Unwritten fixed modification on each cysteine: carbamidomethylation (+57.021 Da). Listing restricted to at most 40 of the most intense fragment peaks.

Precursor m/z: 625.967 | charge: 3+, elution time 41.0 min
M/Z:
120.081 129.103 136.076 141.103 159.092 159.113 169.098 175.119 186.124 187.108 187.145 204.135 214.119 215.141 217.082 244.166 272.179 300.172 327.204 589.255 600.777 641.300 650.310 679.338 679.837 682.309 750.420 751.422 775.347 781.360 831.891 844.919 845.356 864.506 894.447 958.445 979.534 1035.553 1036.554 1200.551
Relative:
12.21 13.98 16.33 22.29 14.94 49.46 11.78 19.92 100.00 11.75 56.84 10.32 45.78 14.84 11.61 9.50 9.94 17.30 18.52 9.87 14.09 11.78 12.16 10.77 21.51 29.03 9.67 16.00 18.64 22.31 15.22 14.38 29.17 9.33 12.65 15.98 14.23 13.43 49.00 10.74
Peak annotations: 175.119 -> y1, 641.300 -> y5, 845.356 -> y7, 958.445 -> y8, 1200.551 -> y10, 600.777 -> y10++, 682.309 -> y11++, 775.347 -> y12++, 831.891 -> y13++, 214.119 -> b2, 327.204 -> b3, 781.360 -> y7-CH4SO, 894.447 -> y8-CH4SO, 650.310 -> y11-CH4SO++, 186.124 -> a2, 272.179 -> internal LW-CO, 300.172 -> internal LW, 136.076 -> immonium Y, 159.092 -> immonium W
Possible identities: {"NVLWYNQLGM(ox)HDVDR": "very high"}
Chemical formula: C82H122N24O25S
Calculated mass: 1874.8734 Da
Explained intensity: 53%
Bonds covered: 8 of 14
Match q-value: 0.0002
Neutral mass: 1874.879 Da

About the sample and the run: Digestion was done with trypsin. Precursors were fragmented using HCD; instrument: Orbitrap Fusion Lumos.